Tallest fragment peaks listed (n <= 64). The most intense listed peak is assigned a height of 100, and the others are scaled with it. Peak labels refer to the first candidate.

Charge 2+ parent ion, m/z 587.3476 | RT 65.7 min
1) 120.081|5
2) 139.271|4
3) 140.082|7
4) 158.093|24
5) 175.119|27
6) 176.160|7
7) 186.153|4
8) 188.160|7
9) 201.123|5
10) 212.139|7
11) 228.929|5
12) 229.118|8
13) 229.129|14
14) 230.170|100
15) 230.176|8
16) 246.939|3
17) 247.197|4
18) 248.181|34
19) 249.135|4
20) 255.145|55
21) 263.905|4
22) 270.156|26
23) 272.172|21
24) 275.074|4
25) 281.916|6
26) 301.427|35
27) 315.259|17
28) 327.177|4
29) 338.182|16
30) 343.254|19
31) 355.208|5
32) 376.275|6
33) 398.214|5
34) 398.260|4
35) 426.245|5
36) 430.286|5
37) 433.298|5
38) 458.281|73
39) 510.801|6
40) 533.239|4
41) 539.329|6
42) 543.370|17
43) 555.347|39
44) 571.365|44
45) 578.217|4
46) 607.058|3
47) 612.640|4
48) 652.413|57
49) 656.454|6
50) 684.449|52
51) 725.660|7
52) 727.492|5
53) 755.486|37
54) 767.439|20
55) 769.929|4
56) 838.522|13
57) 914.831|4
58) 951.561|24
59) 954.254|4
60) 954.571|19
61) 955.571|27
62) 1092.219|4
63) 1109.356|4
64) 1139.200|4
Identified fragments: 230.17 -> whole tag; 458.28 -> b2+; 652.41 -> y6-CH4SO+; 255.15 -> y2-NH3+; 684.45 -> b4+; 571.37 -> b3+; 555.35 -> precursor-CH4SO++; 755.49 -> b5+; 175.12 -> y1+; 158.09 -> y1-NH3+; 272.17 -> y2+; 767.44 -> y7-CH4SO+; 343.25 -> b1+; 315.26 -> a1+; 543.37 -> a3+; 838.52 -> b6-CH4SO+; 656.45 -> a4+; 539.33 -> y5-CH4SO+; 727.49 -> a5+; 355.21 -> y3-CH4SO+; 430.29 -> a2+; 426.25 -> y4-CH4SO+
Leading candidate: [TMT6plex]-LDILAM[Oxidation]PR [99%]
Elemental formula: C49[13C]4H93N12[15N]O14S | Matched intensity: 64% | Source protein: Centrosomal protein of 170 kDa protein B (Cep170b, Q80U49) | Location: 1154-1161 | Observed mass: 1172.681 Da | Residues the ladder does not order: none

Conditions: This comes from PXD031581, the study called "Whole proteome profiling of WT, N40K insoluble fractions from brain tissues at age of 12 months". Material from Mus musculus was analysed. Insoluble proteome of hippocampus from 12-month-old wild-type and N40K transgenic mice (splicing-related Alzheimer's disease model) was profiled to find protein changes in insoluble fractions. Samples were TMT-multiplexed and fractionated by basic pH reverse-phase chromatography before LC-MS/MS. Recorded for this sample: run type: fraction series; material: hippocampus; time: 12 months of age; extract: RIPA-insoluble fraction (8 M urea, 2% SDS); tmt mix: wild type and N40K transgenic; fraction: 28. Protease: trypsin. Run on Q Exactive HF, fragmented with HCD.